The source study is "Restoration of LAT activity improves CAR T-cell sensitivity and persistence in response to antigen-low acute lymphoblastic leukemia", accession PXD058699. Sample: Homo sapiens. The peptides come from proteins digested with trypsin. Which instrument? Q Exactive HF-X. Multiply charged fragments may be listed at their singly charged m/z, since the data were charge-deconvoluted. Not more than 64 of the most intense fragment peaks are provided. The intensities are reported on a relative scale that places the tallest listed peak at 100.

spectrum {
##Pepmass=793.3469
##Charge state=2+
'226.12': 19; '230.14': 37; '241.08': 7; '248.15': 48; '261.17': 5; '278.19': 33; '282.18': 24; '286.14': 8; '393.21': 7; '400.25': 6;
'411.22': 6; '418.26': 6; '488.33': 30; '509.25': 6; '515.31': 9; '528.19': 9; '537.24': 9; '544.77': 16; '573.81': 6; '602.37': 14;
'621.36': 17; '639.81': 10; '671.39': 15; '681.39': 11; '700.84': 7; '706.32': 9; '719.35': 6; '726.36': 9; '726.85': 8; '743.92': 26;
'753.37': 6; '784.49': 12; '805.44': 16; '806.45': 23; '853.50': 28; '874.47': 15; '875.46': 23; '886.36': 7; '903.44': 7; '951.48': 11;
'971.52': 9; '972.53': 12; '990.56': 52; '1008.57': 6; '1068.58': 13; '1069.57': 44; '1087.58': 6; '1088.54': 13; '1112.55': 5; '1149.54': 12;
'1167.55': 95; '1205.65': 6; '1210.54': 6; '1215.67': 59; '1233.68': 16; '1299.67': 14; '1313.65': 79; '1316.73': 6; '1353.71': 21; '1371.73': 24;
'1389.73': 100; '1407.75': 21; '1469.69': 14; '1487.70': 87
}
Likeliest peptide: SSPQHS[Phospho]LS[Phospho]NPLPR[Label:13C(6)] [99%]
Chemical formula: C54[13C]6H100N20O26P2
Monoisotopic mass: 1584.6794 Da
Bond coverage: 5 of 12
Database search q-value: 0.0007
From protein: Serine/threonine-protein kinase tousled-like 2 (TLK2, Q86UE8)
Position in protein: 110-122
Assignments: 278.19: y2; 488.33: y4; 602.37: y5; 706.32: y11 2+; 537.24: b5; 261.17: y2-NH3; 671.39: y6-H3PO4; 951.48: y8-H3PO4; 1088.54: y9-H3PO4; 544.77: y9-H3PO4 2+; 1313.65: y11-H3PO4; 700.84: y12-H3PO4 2+; 719.35: b7-H3PO4; 509.25: a5